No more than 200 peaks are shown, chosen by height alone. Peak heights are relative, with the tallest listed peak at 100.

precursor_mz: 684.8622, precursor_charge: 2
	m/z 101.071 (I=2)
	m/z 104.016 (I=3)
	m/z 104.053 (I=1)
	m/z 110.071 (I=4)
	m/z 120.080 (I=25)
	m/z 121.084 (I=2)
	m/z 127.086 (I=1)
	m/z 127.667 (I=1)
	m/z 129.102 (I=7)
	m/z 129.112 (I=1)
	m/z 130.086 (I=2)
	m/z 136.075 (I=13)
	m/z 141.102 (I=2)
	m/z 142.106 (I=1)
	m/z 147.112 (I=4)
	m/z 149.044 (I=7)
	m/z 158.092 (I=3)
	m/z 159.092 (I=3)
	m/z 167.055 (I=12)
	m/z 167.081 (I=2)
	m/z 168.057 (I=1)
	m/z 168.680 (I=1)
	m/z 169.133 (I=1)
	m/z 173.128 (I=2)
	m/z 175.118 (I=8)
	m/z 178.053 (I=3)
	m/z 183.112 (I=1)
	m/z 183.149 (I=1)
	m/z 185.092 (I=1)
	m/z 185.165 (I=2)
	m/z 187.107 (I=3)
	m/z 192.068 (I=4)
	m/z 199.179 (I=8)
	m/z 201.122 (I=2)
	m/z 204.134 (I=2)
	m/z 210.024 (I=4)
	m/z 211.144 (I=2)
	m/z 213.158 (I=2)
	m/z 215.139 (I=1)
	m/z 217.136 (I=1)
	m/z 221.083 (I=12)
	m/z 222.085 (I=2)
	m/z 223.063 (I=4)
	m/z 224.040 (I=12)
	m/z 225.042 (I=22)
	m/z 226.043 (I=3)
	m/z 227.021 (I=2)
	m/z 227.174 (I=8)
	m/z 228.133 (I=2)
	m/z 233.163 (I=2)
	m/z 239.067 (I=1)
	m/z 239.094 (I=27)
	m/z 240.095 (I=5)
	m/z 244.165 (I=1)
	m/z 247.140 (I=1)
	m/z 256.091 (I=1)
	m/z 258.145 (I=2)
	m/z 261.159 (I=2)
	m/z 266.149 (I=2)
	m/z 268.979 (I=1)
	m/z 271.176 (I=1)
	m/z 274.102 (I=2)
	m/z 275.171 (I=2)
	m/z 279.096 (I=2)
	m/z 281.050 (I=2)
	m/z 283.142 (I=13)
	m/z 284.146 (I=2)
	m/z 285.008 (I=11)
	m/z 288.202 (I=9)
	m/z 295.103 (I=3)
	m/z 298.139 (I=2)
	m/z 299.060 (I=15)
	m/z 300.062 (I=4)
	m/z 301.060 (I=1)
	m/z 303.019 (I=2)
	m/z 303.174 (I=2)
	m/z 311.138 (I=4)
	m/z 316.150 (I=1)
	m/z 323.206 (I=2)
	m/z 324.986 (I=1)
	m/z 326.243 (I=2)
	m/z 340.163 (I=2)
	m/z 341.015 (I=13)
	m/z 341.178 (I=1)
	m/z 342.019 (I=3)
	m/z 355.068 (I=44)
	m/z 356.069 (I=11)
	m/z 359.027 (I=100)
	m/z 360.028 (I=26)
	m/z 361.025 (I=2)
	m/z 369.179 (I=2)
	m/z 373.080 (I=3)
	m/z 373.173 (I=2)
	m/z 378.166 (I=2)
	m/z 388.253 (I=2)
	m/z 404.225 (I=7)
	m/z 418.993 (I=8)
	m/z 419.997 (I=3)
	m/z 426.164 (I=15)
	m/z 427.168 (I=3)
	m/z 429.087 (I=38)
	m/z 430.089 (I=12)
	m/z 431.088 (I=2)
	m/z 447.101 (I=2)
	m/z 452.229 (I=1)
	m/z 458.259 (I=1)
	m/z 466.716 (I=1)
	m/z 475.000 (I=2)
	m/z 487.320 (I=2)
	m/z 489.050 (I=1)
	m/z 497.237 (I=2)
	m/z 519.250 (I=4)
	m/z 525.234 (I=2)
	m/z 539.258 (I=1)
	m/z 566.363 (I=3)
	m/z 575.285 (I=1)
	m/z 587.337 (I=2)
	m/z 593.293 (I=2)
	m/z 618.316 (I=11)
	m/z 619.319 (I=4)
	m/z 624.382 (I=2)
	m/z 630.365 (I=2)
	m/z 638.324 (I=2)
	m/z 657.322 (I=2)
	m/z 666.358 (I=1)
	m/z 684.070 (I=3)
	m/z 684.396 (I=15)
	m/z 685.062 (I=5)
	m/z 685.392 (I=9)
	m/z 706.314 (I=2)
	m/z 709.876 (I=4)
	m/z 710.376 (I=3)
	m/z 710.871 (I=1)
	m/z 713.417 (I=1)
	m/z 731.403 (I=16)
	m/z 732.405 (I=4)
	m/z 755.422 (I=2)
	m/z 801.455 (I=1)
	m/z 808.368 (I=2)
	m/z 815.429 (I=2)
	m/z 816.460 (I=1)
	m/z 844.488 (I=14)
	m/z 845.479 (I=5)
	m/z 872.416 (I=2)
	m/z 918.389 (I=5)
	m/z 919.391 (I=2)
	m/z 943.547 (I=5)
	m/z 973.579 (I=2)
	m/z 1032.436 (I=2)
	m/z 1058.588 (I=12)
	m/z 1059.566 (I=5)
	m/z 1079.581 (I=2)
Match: FYDVLIVDTAGR
Est. probability: 99%
Explained intensity: 22%
Neutral mass: 1367.710 Da
Order taken from the database: F1-Y2, A10-G11
Fragment matches: 120.080 -> immonium F, 731.403 -> y(7), 426.164 -> b(3), 844.488 -> y(8), 283.142 -> a(2), 136.075 -> immonium Y, 1058.588 -> y(10), 618.316 -> y(6), 175.118 -> y(1), 404.225 -> y(4), 943.547 -> y(9), 311.138 -> b(2), 619.319 -> y(6) M+1, 519.250 -> y(5), 732.405 -> y(7) M+1, 427.168 -> b(3) M+1, 158.092 -> y(1)-NH3, 497.237 -> a(4), 284.146 -> a(2) M+1, 326.243 -> int(VLI), 303.174 -> y(3), 525.234 -> b(4), 298.139 -> int(VDT-H2O), 121.084 -> immonium F M+1, 378.166 -> int(YDV), 638.324 -> b(5), 316.150 -> int(VDT), 129.112 -> immonium R

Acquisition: For digestion, trypsin was used. Instrument = Q Exactive HF.